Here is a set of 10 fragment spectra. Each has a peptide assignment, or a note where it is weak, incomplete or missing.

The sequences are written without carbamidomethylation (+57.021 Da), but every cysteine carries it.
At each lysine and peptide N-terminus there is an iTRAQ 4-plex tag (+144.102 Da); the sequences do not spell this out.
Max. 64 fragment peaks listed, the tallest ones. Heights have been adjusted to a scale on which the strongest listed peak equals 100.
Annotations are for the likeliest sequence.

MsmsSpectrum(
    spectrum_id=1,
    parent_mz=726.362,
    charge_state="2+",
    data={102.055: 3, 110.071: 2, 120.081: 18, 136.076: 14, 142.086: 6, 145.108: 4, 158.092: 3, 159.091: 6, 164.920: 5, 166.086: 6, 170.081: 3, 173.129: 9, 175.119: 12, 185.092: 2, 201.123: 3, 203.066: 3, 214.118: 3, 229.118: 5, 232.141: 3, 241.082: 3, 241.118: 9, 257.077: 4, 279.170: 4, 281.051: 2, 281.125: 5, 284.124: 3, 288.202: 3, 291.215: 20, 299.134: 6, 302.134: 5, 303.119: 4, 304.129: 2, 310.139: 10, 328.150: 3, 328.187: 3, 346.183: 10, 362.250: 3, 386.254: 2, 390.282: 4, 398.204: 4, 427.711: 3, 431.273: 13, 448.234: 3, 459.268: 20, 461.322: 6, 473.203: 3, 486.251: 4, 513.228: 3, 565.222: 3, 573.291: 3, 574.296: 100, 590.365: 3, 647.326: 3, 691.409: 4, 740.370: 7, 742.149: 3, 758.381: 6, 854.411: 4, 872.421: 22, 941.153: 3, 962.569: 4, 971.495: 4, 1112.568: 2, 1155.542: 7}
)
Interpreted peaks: [(120.081, "imm. F"), (145.108, "cleaved tag"), (166.086, "y1"), (173.129, "internal SL-28"), (185.092, "internal PS"), (201.123, "internal SL"), (203.066, "internal DS"), (214.118, "internal NV"), (229.118, "internal LD"), (232.141, "b1"), (279.170, "y2"), (281.125, "internal PSN-18"), (284.124, "internal VDS-18"), (299.134, "internal PSN"), (302.134, "internal VDS"), (346.183, "b2"), (398.204, "internal PSNV"), (431.273, "a3"), (459.268, "b3"), (513.228, "internal PSNVD"), (574.296, "b4"), (740.370, "b6-18"), (758.381, "b6"), (854.411, "b7-18"), (872.421, "b7"), (971.495, "b8"), (1155.542, "b10-18")]
Proposed peptide: SNLDPSNVDSLF
ID confidence: 99%
Bonds covered: 9 of 11
Protein: Dolichyl-diphosphooligosaccharide--protein glycosyltransferase subunit 2 (Rpn2, Q9DBG6)

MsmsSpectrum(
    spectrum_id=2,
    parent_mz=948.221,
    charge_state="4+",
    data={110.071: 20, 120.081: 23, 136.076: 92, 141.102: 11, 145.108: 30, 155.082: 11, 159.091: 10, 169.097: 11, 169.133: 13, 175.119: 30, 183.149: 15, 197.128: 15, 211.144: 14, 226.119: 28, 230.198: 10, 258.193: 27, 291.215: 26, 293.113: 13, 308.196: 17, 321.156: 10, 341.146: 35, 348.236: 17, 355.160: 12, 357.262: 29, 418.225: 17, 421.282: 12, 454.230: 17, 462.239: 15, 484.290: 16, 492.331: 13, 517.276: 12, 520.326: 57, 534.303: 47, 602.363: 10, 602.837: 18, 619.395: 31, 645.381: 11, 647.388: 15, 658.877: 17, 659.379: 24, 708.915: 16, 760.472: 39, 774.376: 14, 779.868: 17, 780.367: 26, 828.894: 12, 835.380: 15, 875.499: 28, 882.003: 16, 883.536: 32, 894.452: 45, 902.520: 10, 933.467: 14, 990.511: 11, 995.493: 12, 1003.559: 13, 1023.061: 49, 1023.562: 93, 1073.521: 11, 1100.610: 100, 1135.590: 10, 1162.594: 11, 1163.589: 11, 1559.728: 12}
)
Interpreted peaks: [(136.076, "imm. Y"), (145.108, "cleaved tag"), (159.091, "imm. W"), (169.133, "internal PV-28"), (175.119, "y1"), (183.149, "internal LP-28"), (197.128, "internal PV"), (211.144, "internal LP"), (226.119, "internal PQ"), (230.198, "a1"), (258.193, "b1"), (321.156, "y2-17"), (341.146, "internal PQD"), (357.262, "b2"), (454.230, "internal PQDL"), (492.331, "a3"), (517.276, "y4-17"), (520.326, "b3"), (534.303, "y4"), (619.395, "b4"), (647.388, "y5"), (760.472, "y6"), (875.499, "y7"), (894.452, "b6"), (1003.559, "y8"), (1100.610, "y9")]
Proposed peptide: LVYVCDPVMGDKWN(deam)GEGSMYVPQDLLPVYR
ID confidence: 75%
Could also be: LVYVCDPVMGDKWNGEGSMYVPQDLLPVYR isolated at M+1 (15%)
Either deamidation, or the instrument picked a heavier isotope.
Protein: Pyridoxal kinase (Pdxk, Q8K183)

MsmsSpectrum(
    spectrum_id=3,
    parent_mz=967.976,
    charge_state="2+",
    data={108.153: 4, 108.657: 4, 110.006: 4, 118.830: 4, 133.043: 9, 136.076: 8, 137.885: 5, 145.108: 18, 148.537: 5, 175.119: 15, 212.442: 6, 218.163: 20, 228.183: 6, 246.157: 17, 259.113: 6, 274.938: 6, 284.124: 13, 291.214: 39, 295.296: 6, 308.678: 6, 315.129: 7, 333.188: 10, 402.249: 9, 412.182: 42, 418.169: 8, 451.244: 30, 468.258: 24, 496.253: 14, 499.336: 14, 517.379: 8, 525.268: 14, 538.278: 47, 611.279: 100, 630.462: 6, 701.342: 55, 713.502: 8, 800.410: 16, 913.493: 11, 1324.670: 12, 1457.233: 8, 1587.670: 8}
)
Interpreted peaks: [(133.043, "imm. C(cam)"), (136.076, "imm. Y"), (145.108, "cleaved tag"), (218.163, "a1"), (246.157, "b1"), (284.124, "internal PGE"), (291.214, "y1"), (315.129, "internal GEQ"), (333.188, "b2"), (412.182, "internal PGEQ"), (451.244, "y2"), (468.258, "a3"), (496.253, "b3"), (525.268, "internal PGEQI"), (538.278, "y3"), (611.279, "b4"), (701.342, "y4"), (800.410, "y5"), (913.493, "y6"), (1324.670, "y10")]
Proposed peptide: TSYDPGEQIVYSCK
ID confidence: 99%
Bonds covered: 10 of 13

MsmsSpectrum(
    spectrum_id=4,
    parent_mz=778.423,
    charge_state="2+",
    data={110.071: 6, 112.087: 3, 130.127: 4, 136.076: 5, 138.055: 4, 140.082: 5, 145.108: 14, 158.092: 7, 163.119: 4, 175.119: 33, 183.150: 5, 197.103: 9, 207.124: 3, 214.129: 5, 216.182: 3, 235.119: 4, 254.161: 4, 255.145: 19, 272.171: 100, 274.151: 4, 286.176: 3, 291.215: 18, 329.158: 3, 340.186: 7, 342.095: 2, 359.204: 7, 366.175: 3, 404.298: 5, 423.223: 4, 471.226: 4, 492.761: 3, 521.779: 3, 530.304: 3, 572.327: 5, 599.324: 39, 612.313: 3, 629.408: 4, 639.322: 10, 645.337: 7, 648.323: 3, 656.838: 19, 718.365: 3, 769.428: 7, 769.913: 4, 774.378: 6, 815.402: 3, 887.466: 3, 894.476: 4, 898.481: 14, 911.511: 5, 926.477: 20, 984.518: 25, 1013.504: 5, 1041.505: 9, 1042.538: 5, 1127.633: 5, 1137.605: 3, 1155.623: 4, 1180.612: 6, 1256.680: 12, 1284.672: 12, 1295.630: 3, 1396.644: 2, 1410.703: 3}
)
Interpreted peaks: [(112.087, "imm. R-17"), (145.108, "cleaved tag"), (158.092, "y1-17"), (175.119, "y1"), (214.129, "internal GR"), (216.182, "a1"), (254.161, "y2-18"), (255.145, "y2-17"), (272.171, "y2"), (329.158, "internal N(deam)GR"), (340.186, "internal PLE"), (359.204, "b2"), (471.226, "internal PLEM"), (492.761, "y8(2+)"), (521.779, "b8(2+)"), (572.327, "b4"), (599.324, "y10(2+)"), (645.337, "y5"), (648.323, "y11-17(2+)"), (656.838, "y11(2+)"), (769.913, "prec-17(2+)"), (774.378, "y6"), (887.466, "y7"), (894.476, "b7-17"), (911.511, "b7"), (984.518, "y8"), (1042.538, "b8"), (1127.633, "a9"), (1155.623, "b9"), (1180.612, "y10-17"), (1256.680, "a10"), (1284.672, "b10"), (1295.630, "y11-17")]
Proposed peptide: VN(deam)GRPLEMIEPR
ID confidence: 99%
Bonds covered: 10 of 11
Protein: Small ribosomal subunit protein uS9 (Rps16, P14131)

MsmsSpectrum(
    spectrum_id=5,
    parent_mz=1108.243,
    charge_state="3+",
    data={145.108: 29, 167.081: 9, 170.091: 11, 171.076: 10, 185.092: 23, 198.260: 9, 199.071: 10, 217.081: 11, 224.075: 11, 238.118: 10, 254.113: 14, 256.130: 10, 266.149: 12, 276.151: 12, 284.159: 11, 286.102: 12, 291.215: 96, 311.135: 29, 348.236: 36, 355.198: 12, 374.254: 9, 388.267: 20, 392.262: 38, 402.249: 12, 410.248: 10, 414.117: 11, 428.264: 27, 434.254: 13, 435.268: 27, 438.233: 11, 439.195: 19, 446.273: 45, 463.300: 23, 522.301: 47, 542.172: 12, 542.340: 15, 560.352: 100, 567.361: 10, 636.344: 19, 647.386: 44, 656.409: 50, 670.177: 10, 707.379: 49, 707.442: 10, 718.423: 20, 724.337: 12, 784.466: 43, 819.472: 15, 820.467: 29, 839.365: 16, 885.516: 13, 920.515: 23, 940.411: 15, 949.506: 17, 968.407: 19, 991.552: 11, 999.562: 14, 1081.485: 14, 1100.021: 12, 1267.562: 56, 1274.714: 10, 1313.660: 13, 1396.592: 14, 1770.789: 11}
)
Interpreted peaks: [(145.108, "cleaved tag"), (167.081, "internal SP-18"), (185.092, "internal SP"), (199.071, "internal SE-18"), (217.081, "internal SE"), (238.118, "internal ASP-18"), (256.130, "internal ASP"), (266.149, "internal PSV-18"), (284.159, "internal PSV"), (291.215, "y1"), (355.198, "internal PSVA"), (374.254, "y2-18"), (392.262, "y2"), (428.264, "b3-18"), (446.273, "b3"), (463.300, "y3"), (542.340, "y4-18"), (560.352, "y4"), (647.386, "y5"), (656.409, "b5"), (718.423, "y6"), (784.466, "b6"), (819.472, "y7"), (885.516, "b7"), (920.515, "y8"), (991.552, "y9"), (999.562, "b8"), (1274.714, "y12"), (1313.660, "b11-18")]
Proposed peptide: LSTPLQTNCTASESVVQSPSVATTASPATK isolated at M+1
ID confidence: 98%
Bonds covered: 15 of 29
Protein: Aminoacyl tRNA synthase complex-interacting multifunctional protein 1 (Aimp1, P31230)

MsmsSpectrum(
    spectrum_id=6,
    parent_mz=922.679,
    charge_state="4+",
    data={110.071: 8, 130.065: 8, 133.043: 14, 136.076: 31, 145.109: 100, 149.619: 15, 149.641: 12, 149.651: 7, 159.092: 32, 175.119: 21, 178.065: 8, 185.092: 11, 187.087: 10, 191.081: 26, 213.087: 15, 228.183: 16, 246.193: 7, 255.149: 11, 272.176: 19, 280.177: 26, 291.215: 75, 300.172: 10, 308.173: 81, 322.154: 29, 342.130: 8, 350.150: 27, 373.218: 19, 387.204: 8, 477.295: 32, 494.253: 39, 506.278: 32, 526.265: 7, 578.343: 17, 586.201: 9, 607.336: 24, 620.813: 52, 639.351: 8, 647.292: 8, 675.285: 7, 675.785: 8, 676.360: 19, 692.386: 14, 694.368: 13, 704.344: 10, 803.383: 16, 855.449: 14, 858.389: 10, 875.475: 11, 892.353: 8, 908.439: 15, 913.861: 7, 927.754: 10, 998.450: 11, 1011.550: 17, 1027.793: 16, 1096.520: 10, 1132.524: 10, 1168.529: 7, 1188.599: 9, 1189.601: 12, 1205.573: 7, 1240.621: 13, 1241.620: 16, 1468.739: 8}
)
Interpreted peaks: [(133.043, "imm. C(cam)"), (136.076, "imm. Y"), (145.109, "cleaved tag"), (159.092, "imm. W"), (185.092, "internal SP"), (213.087, "internal PD"), (272.176, "internal WL-28"), (280.177, "a1"), (291.215, "y1"), (300.172, "internal WL"), (308.173, "b1"), (342.130, "internal PDE"), (387.204, "internal WLS"), (477.295, "y2"), (494.253, "b2"), (506.278, "y6(2+)"), (578.343, "y3"), (586.201, "internal PDEED"), (607.336, "b3"), (620.813, "y8(2+)"), (676.360, "b4-18"), (692.386, "y4"), (694.368, "b4"), (803.383, "y16(3+)"), (855.449, "y5"), (908.439, "y13(2+)"), (927.754, "y19(3+)"), (998.450, "y21(3+)"), (1011.550, "y6"), (1240.621, "y8"), (1241.620, "y8 13C"), (1468.739, "y10")]
Proposed peptide: YWLSPDEEDKCCPSYLDNDRYNTWK isolated at M+1
ID confidence: 99%
Bonds covered: 15 of 24
Protein: Sperm microtubule inner protein 6 (SPMIP6, Q2MH31)

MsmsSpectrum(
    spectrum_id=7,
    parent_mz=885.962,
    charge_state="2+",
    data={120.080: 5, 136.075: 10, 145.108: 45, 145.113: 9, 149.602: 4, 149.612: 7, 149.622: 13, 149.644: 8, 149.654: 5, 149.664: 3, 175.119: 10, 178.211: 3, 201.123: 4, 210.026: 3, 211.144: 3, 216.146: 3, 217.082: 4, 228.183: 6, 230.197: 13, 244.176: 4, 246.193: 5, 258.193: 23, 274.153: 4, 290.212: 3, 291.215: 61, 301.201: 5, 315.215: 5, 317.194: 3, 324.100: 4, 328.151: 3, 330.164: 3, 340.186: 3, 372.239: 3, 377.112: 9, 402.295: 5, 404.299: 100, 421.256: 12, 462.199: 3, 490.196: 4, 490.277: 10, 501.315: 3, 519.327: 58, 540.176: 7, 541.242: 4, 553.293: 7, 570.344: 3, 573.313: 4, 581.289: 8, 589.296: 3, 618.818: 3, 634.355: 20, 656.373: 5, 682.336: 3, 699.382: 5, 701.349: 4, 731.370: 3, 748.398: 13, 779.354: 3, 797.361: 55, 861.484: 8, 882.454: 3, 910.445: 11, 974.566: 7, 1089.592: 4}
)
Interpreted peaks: [(136.075, "imm. Y"), (145.108, "cleaved tag"), (217.082, "internal TD"), (230.197, "a1"), (258.193, "b1"), (291.215, "y1"), (324.100, "internal YC"), (330.164, "internal TDL"), (377.112, "internal CTD"), (404.299, "y2"), (421.256, "b2"), (490.196, "internal CTDL"), (501.315, "y3-18"), (519.327, "y3"), (540.176, "internal YCTD"), (553.293, "a3"), (581.289, "b3"), (634.355, "y4"), (682.336, "b4"), (731.370, "y5-17"), (748.398, "y5"), (779.354, "b5-18"), (797.361, "b5"), (861.484, "y6"), (882.454, "a6"), (910.445, "b6"), (974.566, "y7"), (1089.592, "y8")]
Proposed peptide: IYCTDLLNN(deam)DLK
ID confidence: 99%
Bonds covered: 11 of 11
Protein: Sperm acrosome membrane-associated protein 3 (Spaca3, Q9D9X8)

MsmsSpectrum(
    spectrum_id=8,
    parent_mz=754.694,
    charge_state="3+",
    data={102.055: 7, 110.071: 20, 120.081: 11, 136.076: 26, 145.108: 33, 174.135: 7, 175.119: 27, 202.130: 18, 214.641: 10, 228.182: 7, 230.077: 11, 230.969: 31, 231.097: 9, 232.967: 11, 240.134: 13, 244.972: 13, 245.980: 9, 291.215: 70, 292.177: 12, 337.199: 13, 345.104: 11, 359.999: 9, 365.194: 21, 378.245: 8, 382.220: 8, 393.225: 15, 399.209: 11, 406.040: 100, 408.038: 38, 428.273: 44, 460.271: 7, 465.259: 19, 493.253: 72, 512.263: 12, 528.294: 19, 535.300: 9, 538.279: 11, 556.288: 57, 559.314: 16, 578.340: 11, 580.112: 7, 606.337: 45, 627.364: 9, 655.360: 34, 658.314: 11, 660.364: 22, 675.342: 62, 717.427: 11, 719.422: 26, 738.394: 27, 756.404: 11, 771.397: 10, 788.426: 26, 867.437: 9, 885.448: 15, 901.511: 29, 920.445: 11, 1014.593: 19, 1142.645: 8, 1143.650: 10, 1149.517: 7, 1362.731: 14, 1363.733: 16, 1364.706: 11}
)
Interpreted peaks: [(102.055, "imm. E"), (110.071, "imm. H"), (120.081, "imm. F"), (136.076, "imm. Y"), (145.108, "cleaved tag"), (214.641, "y2(2+)"), (291.215, "y1"), (292.177, "b1"), (345.104, "internal N(deam)ND"), (393.225, "b2"), (428.273, "y2"), (528.294, "a3"), (538.279, "b3-18"), (556.288, "b3"), (559.314, "y3"), (627.364, "a4"), (655.360, "b4"), (660.364, "y4"), (738.394, "b5-18"), (756.404, "b5"), (771.397, "y5-18"), (867.437, "b6-18"), (885.448, "b6"), (920.445, "y6"), (1149.517, "y8")]
Proposed peptide: FTYVTELN(deam)NDMETMHK
ID confidence: 75%
Could also be: FTYVTELNNDMETMHK isolated at M+1 (10%); FTYVTELNN(deam)DMETMHK (5%)
Either deamidation, or the instrument picked a heavier isotope.
Protein: Coiled-coil domain-containing protein 63 (Ccdc63, Q8CDV6)

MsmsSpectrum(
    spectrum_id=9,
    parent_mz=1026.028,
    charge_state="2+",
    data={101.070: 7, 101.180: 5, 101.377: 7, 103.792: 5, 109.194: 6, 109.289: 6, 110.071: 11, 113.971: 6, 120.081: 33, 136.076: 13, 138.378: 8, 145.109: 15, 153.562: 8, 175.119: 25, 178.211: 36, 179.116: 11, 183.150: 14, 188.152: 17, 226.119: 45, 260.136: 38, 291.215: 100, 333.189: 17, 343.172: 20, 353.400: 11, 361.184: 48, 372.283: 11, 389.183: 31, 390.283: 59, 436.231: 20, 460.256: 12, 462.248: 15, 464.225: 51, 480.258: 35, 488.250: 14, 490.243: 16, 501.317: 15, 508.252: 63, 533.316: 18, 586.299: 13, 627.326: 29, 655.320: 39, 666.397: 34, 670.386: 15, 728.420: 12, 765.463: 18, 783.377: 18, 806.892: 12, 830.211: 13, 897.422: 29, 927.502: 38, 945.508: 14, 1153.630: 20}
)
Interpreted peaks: [(101.070, "imm. Q"), (120.081, "imm. F"), (136.076, "imm. Y"), (145.109, "cleaved tag"), (226.119, "internal PQ"), (260.136, "b1"), (291.215, "y1"), (333.189, "a2"), (343.172, "b2-18"), (361.184, "b2"), (389.183, "internal PQY"), (390.283, "y2"), (480.258, "a3"), (488.250, "internal PQYV"), (490.243, "b3-18"), (501.317, "y3-18"), (508.252, "b3"), (627.326, "a4"), (655.320, "b4"), (666.397, "y4"), (765.463, "y5"), (783.377, "b5"), (897.422, "b6"), (1153.630, "y8")]
Proposed peptide: DTFFQNPQYVFEVK isolated at M+1
ID confidence: 99%
Bonds covered: 10 of 13
Protein: Calpain-5 (Capn5, O08688)

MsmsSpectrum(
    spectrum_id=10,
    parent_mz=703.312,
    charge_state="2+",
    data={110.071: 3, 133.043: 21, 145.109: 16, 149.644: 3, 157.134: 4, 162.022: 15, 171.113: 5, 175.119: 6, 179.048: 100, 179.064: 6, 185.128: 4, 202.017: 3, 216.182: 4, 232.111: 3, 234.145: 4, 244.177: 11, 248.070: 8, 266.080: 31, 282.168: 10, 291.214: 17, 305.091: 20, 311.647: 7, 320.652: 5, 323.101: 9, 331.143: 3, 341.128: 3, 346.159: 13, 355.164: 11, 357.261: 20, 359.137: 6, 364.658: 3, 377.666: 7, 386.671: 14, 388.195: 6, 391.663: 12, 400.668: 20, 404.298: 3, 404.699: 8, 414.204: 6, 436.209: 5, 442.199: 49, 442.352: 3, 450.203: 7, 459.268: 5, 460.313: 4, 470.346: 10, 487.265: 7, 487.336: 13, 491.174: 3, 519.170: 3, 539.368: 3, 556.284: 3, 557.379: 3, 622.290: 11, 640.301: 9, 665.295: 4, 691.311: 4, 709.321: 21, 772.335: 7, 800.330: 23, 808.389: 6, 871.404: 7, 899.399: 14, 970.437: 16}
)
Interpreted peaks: [(110.071, "imm. H"), (133.043, "imm. C(cam)"), (145.109, "cleaved tag"), (157.134, "internal AL-28"), (171.113, "internal VA"), (179.048, "y1"), (185.128, "internal AL"), (248.070, "y2-18"), (266.080, "y2"), (282.168, "b1"), (305.091, "y3-18"), (323.101, "y3"), (331.143, "internal CVA"), (341.128, "internal CPT-18"), (359.137, "internal CPT"), (391.663, "b5-18(2+)"), (400.668, "b5(2+)"), (414.204, "a2"), (442.199, "b2"), (450.203, "b6(2+)"), (519.170, "internal CPTC"), (622.290, "b4-18"), (640.301, "b4"), (772.335, "a5"), (800.330, "b5"), (871.404, "a6"), (899.399, "b6"), (970.437, "b7")]
Proposed peptide: HCPTCVALGSC
ID confidence: 99%
Bonds covered: 9 of 10
Protein: Testis-expressed protein 101 (Tex101, Q9JMI7)

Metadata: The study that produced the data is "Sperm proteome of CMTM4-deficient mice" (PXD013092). The biological material was derived from Mus musculus. Sample details: material: sperm; itraq mix: Cmtm4 knockout and wild type. The peptides come from proteins digested with trypsin. Tandem mass spectra were obtained on Q Exactive.